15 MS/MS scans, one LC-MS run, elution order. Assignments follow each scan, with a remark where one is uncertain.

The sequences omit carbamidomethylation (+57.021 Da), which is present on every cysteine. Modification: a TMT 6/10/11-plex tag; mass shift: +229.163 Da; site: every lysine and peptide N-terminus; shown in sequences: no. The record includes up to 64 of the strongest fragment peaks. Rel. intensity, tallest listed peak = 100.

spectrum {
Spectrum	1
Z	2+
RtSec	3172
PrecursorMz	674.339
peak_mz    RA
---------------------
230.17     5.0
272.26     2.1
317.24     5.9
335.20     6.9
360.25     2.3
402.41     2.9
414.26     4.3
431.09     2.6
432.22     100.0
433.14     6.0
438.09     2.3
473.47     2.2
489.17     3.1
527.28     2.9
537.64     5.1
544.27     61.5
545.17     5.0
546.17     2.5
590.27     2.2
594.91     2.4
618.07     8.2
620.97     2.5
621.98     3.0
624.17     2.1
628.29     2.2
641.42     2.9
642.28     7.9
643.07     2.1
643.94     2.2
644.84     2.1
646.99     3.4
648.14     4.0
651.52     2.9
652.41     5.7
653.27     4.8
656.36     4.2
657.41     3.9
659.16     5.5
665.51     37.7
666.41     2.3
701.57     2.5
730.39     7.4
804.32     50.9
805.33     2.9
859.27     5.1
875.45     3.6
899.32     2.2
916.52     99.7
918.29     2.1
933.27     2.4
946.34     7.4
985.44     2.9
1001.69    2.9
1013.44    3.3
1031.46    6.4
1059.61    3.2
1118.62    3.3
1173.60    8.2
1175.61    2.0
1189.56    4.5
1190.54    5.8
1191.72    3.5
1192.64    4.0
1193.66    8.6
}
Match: SN[Deamidated]GEADAALNR
P(correct): 0.99
Peak annotations:
- 432.22: b2+
- 916.52: y9+
- 544.27: y5+
- 804.32: b6+
- 665.51: prec-H2O++
- 618.07: b4+
- 1173.60: b10+
- 642.28: y6-NH3+
- 946.34: b8+
- 730.39: y7+
- 433.14: b2+ 13C
- 317.24: b1+
- 859.27: y8+
- 545.17: y5+ 13C
- 414.26: b2-H2O+
- 875.45: b7+
- 1013.44: y10-H2O+
- 1059.61: b9+
- 489.17: b3+
- 402.41: y3+
- 527.28: y5-NH3+
- 805.33: b6+ 13C
- 590.27: a4+

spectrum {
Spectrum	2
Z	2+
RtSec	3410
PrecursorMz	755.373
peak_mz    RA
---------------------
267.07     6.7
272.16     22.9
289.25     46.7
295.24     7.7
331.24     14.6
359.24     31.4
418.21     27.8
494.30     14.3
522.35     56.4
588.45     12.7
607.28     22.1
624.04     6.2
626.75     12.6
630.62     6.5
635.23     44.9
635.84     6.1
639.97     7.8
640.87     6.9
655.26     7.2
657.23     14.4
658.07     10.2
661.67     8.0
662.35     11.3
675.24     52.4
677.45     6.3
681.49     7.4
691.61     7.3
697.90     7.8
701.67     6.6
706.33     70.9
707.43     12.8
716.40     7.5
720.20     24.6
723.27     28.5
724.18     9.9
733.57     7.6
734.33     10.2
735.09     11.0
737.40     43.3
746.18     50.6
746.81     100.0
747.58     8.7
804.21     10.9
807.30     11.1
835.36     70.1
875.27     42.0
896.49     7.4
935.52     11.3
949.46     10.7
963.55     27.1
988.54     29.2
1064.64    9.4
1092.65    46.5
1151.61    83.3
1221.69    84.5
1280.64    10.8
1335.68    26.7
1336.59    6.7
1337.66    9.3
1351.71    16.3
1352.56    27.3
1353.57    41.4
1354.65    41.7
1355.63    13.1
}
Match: EYIAEQEQ[Deamidated]NR
P(correct): 0.98
Peak annotations:
- 746.81: prec-H2O++
- 1221.69: b8+
- 1151.61: y9+
- 706.33: b4+
- 835.36: b5+
- 522.35: b2+
- 675.24: y5+
- 289.25: y2+
- 1092.65: b7+
- 635.23: b3+
- 875.27: y7+
- 359.24: b1+
- 988.54: y8+
- 418.21: y3+
- 963.55: b6+
- 1335.68: b9+
- 272.16: y2-NH3+
- 607.28: a3+
- 331.24: a1+
- 494.30: a2+
- 707.43: b4+ 13C
- 935.52: a6+
- 1064.64: a7+
- 1336.59: b9+ 13C

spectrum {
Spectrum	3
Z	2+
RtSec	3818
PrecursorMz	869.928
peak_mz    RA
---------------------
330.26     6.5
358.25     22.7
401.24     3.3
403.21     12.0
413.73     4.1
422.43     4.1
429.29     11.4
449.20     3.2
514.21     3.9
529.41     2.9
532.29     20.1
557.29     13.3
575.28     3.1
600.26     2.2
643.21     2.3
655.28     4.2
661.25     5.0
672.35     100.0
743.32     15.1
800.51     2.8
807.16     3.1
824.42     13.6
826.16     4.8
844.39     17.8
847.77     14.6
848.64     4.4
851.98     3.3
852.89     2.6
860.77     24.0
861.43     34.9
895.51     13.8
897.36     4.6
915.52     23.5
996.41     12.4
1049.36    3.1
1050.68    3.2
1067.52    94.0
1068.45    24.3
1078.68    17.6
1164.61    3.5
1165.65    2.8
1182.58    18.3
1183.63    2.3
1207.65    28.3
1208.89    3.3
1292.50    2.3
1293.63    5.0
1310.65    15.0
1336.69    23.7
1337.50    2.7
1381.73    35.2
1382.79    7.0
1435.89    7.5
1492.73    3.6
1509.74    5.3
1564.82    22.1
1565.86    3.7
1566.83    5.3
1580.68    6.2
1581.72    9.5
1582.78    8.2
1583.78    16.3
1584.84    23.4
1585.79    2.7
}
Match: QAQDATAYEQ[Deamidated]VER
P(correct): 0.99
Peak annotations:
- 672.35: b4+
- 1067.52: y9+
- 1381.73: y12+
- 1207.65: b9+
- 1068.45: y9+ 13C
- 860.77: prec-H2O++
- 1336.69: b10+
- 915.52: b7+
- 358.25: b1+
- 1564.82: b12+
- 532.29: y4+
- 1182.58: y10+
- 844.39: b6+
- 1078.68: b8+
- 743.32: b5+
- 1310.65: y11+
- 895.51: y7+
- 824.42: y6+
- 557.29: b3+
- 996.41: y8+
- 403.21: y3+
- 429.29: b2+
- 1382.79: y12+ 13C
- 330.26: a1+
- 661.25: y5+
- 1293.63: y11-NH3+
- 655.28: b4-NH3+
- 514.21: y4-H2O+
- 1565.86: b12+ 13C
- 1164.61: y10-H2O+
- 401.24: a2+
- 529.41: a3+
- 1165.65: y10-H2O+ 13C
- 1337.50: b10+ 13C
- 1183.63: y10+ 13C

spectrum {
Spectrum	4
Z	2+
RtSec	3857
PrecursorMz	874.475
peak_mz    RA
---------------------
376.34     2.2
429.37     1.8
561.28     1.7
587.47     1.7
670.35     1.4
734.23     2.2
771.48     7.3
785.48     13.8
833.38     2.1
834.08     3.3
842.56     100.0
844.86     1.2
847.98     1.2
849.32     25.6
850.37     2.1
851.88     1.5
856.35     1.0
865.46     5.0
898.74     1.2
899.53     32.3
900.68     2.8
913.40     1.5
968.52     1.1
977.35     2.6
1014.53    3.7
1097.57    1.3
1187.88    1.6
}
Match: AQSAM[Oxidation]N[Deamidated]GAPLGQK
P(correct): 0.98
Peak annotations:
- 842.56: y6+
- 899.53: y7+
- 849.32: b6+
- 771.48: y5+
- 865.46: prec-H2O++
- 1014.53: y8+
- 900.68: y7+ 13C
- 977.35: b8+
- 376.34: y1+
- 734.23: b5+
- 850.37: b6+ 13C

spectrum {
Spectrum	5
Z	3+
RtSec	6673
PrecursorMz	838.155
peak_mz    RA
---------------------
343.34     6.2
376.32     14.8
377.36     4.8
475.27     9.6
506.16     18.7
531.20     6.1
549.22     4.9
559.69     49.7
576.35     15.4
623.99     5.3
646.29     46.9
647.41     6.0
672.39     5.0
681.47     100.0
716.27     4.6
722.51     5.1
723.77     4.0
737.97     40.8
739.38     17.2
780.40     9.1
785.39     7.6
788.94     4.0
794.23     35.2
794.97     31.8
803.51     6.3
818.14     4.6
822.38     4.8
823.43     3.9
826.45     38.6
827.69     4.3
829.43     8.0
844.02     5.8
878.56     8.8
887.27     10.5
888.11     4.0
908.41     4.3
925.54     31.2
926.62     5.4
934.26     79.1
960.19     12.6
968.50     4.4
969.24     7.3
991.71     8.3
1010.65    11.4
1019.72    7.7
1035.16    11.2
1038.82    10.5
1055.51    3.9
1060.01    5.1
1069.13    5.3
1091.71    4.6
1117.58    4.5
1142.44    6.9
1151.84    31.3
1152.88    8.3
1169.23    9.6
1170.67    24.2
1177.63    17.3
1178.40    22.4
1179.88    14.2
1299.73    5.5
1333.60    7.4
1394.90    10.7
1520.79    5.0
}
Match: TISN[Deamidated]KDQDLIVSYTVK
P(correct): 0.98
Peak annotations:
- 681.47: b8++
- 934.26: y12++
- 559.69: b6++
- 646.29: b4+
- 737.97: b9++
- 826.45: y5+
- 794.23: b10++
- 1151.84: y8+
- 925.54: y6+
- 739.38: y4+
- 576.35: y3+ or y8++
- 376.32: y1+
- 960.19: b13-H2O++
- 1010.65: b14-H2O++
- 1035.16: y14++
- 1394.90: y10+
- 1038.82: y7+
- 887.27: b12++
- 475.27: y2+
- 878.56: b12-H2O++
- 1152.88: y8+ 13C
- 991.71: y13++
- 1019.72: b14++
- 785.39: b10-H2O++
- 969.24: b13++
- 531.20: b3+
- 647.41: b4+ 13C
- 844.02: b11++
- 926.62: y6+ 13C
- 1069.13: b15++
- 623.99: b7++
- 672.39: b8-H2O++
- 377.36: y1+ 13C
- 1091.71: y15++

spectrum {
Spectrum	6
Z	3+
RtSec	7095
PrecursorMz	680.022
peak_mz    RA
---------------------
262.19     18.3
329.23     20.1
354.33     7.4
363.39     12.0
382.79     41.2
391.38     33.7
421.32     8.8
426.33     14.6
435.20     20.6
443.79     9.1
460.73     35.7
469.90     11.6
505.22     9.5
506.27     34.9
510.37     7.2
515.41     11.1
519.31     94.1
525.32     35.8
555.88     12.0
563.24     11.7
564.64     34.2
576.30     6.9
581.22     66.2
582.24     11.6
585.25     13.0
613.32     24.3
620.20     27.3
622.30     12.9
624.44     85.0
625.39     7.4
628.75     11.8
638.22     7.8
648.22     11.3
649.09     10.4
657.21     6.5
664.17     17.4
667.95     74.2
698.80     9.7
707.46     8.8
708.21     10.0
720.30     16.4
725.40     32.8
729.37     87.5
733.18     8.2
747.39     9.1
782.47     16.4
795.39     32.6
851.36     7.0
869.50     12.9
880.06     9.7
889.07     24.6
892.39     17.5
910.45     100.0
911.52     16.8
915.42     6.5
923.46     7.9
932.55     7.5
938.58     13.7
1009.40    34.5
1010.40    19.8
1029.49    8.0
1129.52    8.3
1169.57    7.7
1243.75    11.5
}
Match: VPVVTGSCVDLTW[Trp->Kynurenin]ESR
P(correct): 0.90
Peak annotations:
- 910.45: y7+
- 729.37: b12++
- 624.44: b4+
- 581.22: y4+
- 525.32: b3+
- 506.27: b8-H2O++
- 1009.40: y8+
- 564.64: b9++
- 391.38: y3+
- 725.40: b5+
- 795.39: y6+
- 889.07: b14++
- 613.32: b10-H2O++
- 329.23: b1+
- 1010.40: y8+ 13C
- 262.19: y2+
- 892.39: y7-H2O+
- 911.52: y7+ 13C
- 782.47: b6+
- 426.33: b2+
- 585.25: y9++
- 869.50: b7+
- 622.30: b10++
- 555.88: b9-H2O++
- 363.39: b5++
- 628.75: y10++
- 563.24: y4-H2O+
- 582.24: y4+ 13C
- 1243.75: b10+
- 515.41: b8++
- 708.21: y12++
- 698.80: y12-H2O++
- 880.06: b14-H2O++
- 505.22: y8++
- 707.46: b5-H2O+
- 1029.49: b8+
- 923.46: b15-H2O++
- 1169.57: y9+
- 932.55: b15++
- 625.39: b4+ 13C
- 576.30: y9-H2O++
- 657.21: y11++

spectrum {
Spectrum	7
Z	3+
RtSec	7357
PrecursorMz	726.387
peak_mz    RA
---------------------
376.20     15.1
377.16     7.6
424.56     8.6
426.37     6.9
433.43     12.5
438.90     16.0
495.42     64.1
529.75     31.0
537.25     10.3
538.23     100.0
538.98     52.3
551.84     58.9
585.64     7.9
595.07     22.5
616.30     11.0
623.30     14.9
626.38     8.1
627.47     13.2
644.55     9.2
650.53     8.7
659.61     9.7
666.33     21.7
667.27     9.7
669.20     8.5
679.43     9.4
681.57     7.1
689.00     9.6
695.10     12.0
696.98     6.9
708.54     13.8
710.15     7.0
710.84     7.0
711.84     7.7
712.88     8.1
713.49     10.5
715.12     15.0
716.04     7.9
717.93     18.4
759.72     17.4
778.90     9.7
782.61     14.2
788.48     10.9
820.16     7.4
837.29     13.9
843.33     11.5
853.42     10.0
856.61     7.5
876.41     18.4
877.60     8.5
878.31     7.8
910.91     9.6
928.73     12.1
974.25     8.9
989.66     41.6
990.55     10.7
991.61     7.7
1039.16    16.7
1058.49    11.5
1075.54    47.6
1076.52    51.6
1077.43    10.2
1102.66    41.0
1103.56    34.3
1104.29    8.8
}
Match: EEQPYIIPAQ[Deamidated]QLNTFR
P(correct): 0.45
Alternative assignments: EEQPYIIPAQQ[Deamidated]LNTFR, probability 0.25
These differ only in where the modification sits.
Peak annotations, assuming the first:
- 538.23: y9++
- 495.42: b6++
- 551.84: b7++
- 1075.54: y9+
- 989.66: b6+
- 1102.66: b7+
- 1103.56: b7+ 13C
- 595.07: y10++
- 876.41: b5+
- 928.73: b14++
- 616.30: b3+
- 990.55: b6+ 13C
- 713.49: b4+
- 537.25: y4+
- 650.53: y5+
- 877.60: b5+ 13C
- 878.31: b13++

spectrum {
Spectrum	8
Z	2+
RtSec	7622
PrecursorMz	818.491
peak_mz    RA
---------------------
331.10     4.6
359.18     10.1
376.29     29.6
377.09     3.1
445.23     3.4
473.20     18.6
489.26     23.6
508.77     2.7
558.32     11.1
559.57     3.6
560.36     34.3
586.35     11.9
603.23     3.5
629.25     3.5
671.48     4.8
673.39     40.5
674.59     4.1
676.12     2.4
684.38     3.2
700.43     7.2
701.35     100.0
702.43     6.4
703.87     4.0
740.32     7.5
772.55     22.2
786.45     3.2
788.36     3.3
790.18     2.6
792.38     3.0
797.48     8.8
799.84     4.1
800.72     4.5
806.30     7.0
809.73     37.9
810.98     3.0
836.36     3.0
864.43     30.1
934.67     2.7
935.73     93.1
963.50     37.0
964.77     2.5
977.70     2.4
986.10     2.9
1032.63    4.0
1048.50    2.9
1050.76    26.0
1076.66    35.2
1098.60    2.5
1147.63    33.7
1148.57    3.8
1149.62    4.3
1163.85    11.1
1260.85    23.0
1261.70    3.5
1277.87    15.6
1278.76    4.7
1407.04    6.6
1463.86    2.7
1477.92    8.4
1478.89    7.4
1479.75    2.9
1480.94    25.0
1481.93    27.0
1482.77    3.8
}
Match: Q[Deamidated]NLDYVLALK
P(correct): 0.85
Alternative assignments: QN[Deamidated]LDYVLALK, probability 0.15
These differ only in where the modification sits.
Peak annotations, assuming the first:
- 701.35: b4+
- 935.73: y6+
- 673.39: y4+
- 809.73: prec-H2O++
- 963.50: b6+
- 1076.66: b7+
- 560.36: y3+
- 1147.63: b8+
- 864.43: b5+
- 376.29: y1+
- 1050.76: y7+
- 489.26: y2+
- 1260.85: b9+
- 772.55: y5+
- 473.20: b2+
- 1277.87: y9+
- 586.35: b3+
- 558.32: a3+
- 1163.85: y8+
- 359.18: b1+
- 702.43: b4+ 13C
- 1278.76: y9+ 13C
- 331.10: a1+
- 674.59: y4+ 13C
- 1032.63: y7-H2O+
- 1148.57: b8+ 13C
- 1261.70: b9+ 13C
- 445.23: a2+
- 684.38: b4-NH3+
- 377.09: y1+ 13C
- 836.36: a5+
- 1048.50: a7+

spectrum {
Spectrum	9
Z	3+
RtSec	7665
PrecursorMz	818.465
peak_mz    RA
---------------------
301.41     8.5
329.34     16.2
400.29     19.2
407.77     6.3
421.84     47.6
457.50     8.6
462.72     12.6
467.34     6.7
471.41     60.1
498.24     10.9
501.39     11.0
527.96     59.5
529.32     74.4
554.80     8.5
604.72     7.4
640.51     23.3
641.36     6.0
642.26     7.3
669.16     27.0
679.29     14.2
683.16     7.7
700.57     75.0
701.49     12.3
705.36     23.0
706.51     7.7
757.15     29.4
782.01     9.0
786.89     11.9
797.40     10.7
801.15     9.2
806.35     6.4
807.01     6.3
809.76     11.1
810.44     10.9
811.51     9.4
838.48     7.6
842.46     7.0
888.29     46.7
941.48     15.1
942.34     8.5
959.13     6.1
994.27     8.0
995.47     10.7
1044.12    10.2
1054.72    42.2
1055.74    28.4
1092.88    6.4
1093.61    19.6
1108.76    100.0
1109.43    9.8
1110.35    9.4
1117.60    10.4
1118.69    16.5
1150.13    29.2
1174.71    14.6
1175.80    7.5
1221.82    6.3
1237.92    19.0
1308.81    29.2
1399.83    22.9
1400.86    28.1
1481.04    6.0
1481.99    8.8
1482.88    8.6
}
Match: YVVNHVLPGAGPEIVPDVVIH
P(correct): 0.99
Peak annotations:
- 700.57: y14++
- 471.41: b6++
- 527.96: b7++
- 421.84: b5++
- 888.29: b15++
- 1054.72: b7+
- 757.15: y15++
- 1150.13: b20++
- 1055.74: b7+ 13C
- 669.16: b11++
- 640.51: b10++
- 705.36: b4+
- 1399.83: y14+
- 1093.61: b19++
- 941.48: b6+
- 1174.71: y11+
- 679.29: y6+
- 1117.60: y10+
- 782.01: b13++
- 942.34: b6+ 13C
- 994.27: b17++
- 706.51: b4+ 13C
- 838.48: b14++
- 1175.80: y11+ 13C
- 604.72: b9++
- 842.46: b5+
- 467.34: y4+
- 806.35: y16++

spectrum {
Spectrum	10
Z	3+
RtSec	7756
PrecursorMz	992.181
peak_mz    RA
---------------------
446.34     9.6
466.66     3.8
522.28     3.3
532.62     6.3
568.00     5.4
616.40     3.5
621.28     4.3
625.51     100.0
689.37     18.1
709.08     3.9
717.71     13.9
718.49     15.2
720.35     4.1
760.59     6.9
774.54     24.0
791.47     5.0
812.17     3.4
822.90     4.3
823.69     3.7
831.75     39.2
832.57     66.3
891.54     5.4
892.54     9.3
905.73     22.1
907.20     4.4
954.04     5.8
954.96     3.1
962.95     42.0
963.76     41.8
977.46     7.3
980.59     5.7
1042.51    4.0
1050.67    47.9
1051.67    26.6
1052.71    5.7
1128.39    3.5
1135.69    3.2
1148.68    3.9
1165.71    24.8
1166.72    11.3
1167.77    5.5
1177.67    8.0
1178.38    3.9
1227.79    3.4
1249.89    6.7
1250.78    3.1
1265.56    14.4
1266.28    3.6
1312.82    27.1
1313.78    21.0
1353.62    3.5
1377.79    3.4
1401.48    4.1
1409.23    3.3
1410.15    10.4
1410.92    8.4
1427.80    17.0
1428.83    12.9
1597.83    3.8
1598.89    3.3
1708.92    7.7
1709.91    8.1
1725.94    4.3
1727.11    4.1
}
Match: TDKEMADQGIDFN[Deamidated]GTTAVVAYLR
P(correct): 0.98
Peak annotations:
- 625.51: b7++
- 1050.67: y10+
- 962.95: b13++
- 831.75: b11++
- 1312.82: y12+
- 1051.67: y10+ 13C
- 1165.71: y11+
- 774.54: y7-NH3+ or b10++
- 905.73: b12++
- 1313.78: y12+ 13C
- 689.37: b8++
- 1427.80: y13+
- 1265.56: y21++
- 1428.83: y13+ 13C
- 1166.72: y11+ 13C
- 446.34: b2+
- 892.54: y8+
- 1709.91: y16-NH3+ 13C
- 1177.67: b18++
- 1708.92: y16-NH3+
- 954.04: b13-H2O++
- 568.00: b6++
- 791.47: y7+
- 1725.94: y16+
- 1727.11: y16+ 13C
- 1148.68: y11-NH3+
- 1597.83: y15+
- 1128.39: b17++
- 1377.79: b8+
- 522.28: y4+
- 1598.89: y15+ 13C

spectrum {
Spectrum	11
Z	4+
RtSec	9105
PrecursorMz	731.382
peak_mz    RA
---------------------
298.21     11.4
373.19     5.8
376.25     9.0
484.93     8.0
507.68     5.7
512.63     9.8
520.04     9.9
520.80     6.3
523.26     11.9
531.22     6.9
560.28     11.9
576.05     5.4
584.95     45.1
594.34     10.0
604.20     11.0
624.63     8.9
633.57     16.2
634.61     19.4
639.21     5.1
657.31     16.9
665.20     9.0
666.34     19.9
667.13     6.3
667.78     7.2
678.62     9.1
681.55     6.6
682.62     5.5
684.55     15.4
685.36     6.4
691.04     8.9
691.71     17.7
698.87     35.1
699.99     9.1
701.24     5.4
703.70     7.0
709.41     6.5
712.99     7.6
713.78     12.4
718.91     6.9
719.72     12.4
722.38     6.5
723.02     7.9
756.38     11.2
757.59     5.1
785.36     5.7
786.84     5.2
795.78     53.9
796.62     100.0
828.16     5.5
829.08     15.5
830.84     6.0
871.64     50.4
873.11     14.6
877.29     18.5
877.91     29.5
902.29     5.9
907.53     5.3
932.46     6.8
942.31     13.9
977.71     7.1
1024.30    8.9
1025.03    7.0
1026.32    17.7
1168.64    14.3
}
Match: AAEALADPAEYPNLFPDLEAAM[Oxidation]K via the M+1 peak
P(correct): 0.98
Peak annotations:
- 795.78: y12++
- 871.64: b7+
- 584.95: b10++
- 877.91: y13++
- 666.34: b11++
- 1026.32: y16++
- 657.31: b11-H2O++ or a5+
- 1168.64: b10+
- 942.31: y14++
- 523.26: y2+
- 560.28: y8++
- 756.38: b6+
- 594.34: y3+
- 376.25: y1+
- 665.20: y4+
- 977.71: y15++
- 907.53: y6+

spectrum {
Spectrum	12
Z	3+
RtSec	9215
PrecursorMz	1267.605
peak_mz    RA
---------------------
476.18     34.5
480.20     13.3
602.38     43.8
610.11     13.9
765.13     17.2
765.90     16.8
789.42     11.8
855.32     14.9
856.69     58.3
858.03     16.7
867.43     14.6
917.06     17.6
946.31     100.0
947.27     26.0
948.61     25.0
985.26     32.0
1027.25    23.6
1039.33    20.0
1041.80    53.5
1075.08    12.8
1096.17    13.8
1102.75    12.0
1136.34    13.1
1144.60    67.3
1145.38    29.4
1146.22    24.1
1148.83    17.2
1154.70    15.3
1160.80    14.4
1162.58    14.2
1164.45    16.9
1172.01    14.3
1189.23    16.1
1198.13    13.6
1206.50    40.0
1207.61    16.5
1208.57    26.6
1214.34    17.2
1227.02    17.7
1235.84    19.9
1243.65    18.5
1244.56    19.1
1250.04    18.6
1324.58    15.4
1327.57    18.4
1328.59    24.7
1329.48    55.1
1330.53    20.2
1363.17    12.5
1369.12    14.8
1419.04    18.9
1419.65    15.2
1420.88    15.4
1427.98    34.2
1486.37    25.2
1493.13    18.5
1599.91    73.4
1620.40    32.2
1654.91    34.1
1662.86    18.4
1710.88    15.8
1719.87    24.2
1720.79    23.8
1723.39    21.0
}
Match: MDEPEDERPGPLDGEAIPESFDWAAVDGGLLSR via the M+1 peak
P(correct): 0.90
Peak annotations:
- 946.31: b6+
- 1599.91: b27++
- 1144.60: y11+
- 602.38: y6+
- 476.18: b2+
- 1427.98: y27++
- 1208.57: y23++
- 947.27: b6+ 13C
- 1328.59: b9+ or b22++
- 1719.87: y16+
- 1720.79: y16+ 13C
- 1493.13: b25++
- 1662.86: y31++
- 917.06: y17++
- 1710.88: b13+
- 1363.17: y26++

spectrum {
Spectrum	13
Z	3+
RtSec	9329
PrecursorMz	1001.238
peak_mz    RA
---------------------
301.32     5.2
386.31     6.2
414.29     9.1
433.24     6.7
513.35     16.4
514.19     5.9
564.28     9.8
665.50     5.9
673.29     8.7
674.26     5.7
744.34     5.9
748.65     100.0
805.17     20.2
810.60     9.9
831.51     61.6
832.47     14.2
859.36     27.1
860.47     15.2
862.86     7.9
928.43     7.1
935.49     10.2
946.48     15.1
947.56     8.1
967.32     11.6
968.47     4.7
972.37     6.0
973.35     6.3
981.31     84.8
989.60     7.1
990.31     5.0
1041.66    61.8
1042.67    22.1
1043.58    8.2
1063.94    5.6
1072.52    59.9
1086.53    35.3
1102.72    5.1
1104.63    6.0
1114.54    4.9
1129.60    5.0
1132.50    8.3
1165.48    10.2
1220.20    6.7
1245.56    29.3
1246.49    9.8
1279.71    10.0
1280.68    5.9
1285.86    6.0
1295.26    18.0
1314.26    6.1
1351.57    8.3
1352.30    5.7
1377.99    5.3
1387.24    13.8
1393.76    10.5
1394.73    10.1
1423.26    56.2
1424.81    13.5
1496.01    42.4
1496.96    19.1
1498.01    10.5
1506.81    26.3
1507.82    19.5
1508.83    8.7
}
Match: KNETAEHLLARM[Oxidation]TSINLNNK via the M+1 peak
P(correct): 0.25
Peak annotations:
- 831.51: y5+
- 1086.53: y17++
- 1506.81: y11+
- 1507.82: y11+ 13C
- 832.47: y5+ 13C
- 935.49: y14++ or b12++
- 1279.71: y9+
- 810.60: y12++
- 1132.50: y8+
- 1280.68: y9+ 13C

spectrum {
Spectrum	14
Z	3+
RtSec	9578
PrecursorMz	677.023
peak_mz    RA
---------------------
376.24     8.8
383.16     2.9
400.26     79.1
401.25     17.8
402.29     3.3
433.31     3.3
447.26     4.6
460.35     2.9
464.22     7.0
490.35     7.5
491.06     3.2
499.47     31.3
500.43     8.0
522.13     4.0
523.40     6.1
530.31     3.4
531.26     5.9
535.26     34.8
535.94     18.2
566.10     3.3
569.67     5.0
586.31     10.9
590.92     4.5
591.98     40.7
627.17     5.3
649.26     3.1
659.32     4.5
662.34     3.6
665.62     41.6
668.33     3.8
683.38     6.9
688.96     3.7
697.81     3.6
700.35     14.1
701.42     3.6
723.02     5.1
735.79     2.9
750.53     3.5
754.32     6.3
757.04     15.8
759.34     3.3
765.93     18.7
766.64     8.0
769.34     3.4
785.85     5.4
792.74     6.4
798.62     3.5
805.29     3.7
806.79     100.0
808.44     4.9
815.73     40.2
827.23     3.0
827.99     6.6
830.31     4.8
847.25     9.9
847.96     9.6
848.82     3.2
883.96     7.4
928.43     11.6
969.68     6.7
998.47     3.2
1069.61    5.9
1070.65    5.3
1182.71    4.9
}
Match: CYFNLAALFNSVPGAR
P(correct): 0.90
Peak annotations:
- 400.26: y4+
- 665.62: y13++ or b9++
- 591.98: b8++
- 815.73: b12++
- 535.26: b2-H2O+ or b7++
- 499.47: y5+
- 765.93: b11++
- 401.25: y4+ 13C
- 757.04: b11-H2O++
- 700.35: y7+ or b3+
- 928.43: b15++
- 586.31: y6+
- 500.43: y5+ 13C
- 1069.61: b7+
- 1182.71: b8+
- 998.47: b6+
- 383.16: y4-NH3+

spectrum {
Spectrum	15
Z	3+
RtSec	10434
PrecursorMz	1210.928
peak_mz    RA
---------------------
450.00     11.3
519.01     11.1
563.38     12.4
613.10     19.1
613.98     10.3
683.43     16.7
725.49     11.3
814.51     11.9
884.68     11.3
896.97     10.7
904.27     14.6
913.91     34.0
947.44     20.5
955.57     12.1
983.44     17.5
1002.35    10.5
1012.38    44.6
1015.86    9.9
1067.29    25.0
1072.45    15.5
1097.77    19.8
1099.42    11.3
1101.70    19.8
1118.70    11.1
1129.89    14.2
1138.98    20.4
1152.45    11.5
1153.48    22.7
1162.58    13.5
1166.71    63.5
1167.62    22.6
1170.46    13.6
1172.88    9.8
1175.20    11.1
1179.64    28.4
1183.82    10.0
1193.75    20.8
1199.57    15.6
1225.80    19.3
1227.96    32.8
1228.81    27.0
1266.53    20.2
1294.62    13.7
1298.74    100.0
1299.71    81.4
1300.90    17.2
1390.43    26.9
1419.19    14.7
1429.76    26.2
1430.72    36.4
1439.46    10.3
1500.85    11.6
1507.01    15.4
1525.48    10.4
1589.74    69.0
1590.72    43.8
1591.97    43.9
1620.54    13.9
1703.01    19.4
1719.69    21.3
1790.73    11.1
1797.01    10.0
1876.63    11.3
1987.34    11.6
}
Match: VSFPLGLVGGAAPASDGTTLCPYWADLAYCDR via the M+1 peak
P(correct): 0.90
Peak annotations:
- 1298.74: b12+
- 1299.71: b12+ 13C
- 1589.74: y12+
- 1166.71: y20++
- 1012.38: b20-H2O++
- 1590.72: y12+ 13C
- 913.91: b18++
- 1227.96: b11+
- 1228.81: b11+ 13C
- 1429.76: y11+
- 1719.69: b31-H2O++
- 1266.53: y23++
- 1703.01: y13+
- 983.44: y8+
- 1294.62: y24++
- 563.38: b3+
- 1525.48: y29-H2O++

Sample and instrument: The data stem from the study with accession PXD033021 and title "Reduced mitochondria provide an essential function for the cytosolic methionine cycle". Species of origin: Paratrimastix pyriformis. Recorded for this sample: material: cells; tmt channels: differential centrifugation subcellular fractions (LOPIT). Proteins were subjected to digestion with trypsin. Mass spectrometer Orbitrap Fusion, fragmentation CID. Low-resolution MS/MS; allow 0.5 m/z on fragment masses.